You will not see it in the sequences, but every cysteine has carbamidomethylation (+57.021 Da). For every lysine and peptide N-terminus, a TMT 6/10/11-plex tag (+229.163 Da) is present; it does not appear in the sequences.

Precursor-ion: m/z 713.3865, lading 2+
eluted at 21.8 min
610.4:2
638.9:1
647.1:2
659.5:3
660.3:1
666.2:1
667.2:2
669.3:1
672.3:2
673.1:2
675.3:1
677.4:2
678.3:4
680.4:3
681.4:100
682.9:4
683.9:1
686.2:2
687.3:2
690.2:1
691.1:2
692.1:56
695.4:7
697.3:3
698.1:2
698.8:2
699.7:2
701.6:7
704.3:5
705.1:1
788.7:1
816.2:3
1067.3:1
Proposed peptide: ETNIESM[Oxidation]K, probability 90%
Molecular formula: C54[13C]8H106N12[15N]2O21S
Theoretical neutral mass: 1424.7587 Da
Intensity explained: 4%
Backbone bonds with an ion: 2 of 7
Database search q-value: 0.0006
Protein: DNA (cytosine-5)-methyltransferase 3A (DNMT3A, Q9Y6K1)
Location: 155-162
Measured neutral mass: 1424.758 Da
Order not fixed by the main ion series: E1-I4, S6-K8
Peaks accounted for:
- 687.3: b4
- 704.3: precursor-H2O++
- 816.2: b5

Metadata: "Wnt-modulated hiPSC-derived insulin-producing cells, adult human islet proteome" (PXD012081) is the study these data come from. The sample was taken from Homo sapiens. Conditions of this sample: run type: fraction series; material: hiPSC-derived pancreatic endocrine cells and adult pancreatic islets (mixed in TMT pool); extract: basic pH reversed-phase peptide fraction. Enzyme: trypsin. MS2 spectra: CID, acquired on Orbitrap Fusion. Fragment tolerance: 0.5 m/z.